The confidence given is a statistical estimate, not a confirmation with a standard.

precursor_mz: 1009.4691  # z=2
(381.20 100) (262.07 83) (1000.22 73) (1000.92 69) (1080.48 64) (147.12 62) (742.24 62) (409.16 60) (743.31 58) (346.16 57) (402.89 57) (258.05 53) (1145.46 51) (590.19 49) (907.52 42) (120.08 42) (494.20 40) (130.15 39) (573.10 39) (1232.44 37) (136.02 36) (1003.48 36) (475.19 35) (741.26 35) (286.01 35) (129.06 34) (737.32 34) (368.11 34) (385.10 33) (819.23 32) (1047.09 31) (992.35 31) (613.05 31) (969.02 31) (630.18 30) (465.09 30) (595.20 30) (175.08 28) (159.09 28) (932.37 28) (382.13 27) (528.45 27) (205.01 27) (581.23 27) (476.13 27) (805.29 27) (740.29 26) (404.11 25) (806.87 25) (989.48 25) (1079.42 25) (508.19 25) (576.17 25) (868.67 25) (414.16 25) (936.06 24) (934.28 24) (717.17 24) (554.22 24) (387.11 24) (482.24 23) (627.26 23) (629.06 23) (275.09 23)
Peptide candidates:
#1 GFGFITYSHSSMIDEAQK (prob. 99%)
PTMs: none
Elemental formula: C90H132N22O29S
Mass error: -0.7 ppm
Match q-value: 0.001
Measured neutral mass: 2016.924 Da
Residues whose order the peaks leave open: G1-F2, I5-Y7, H9-I13
Fragment matches: b_3 = 262.07 | precursor-H2O 2+ = 1000.22 | y_1 = 147.12 | b_4 = 409.16 | y_3 = 346.16 | y_10 = 1145.46 | y_5 = 590.19 | y_16 2+ = 907.52 | F immonium = 120.08 | a_5 = 494.20 | y_11 = 1232.44 | Y immonium = 136.02 | y_4 = 475.19 | y_1-H2O = 129.06 | a_6 = 595.20 | b_2 = 205.01 | y_14 2+ = 805.29 | b_10-H2O = 1079.42 | y_2 = 275.09

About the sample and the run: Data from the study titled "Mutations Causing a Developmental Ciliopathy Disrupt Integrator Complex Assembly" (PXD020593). The study's record names Drosophila melanogaster and Homo sapiens. Recorded for this sample: strain: S2. Digestion of the proteins employed trypsin. For these measurements the instrument was Orbitrap Fusion. The fragment scans are low resolution (about ±0.5 m/z).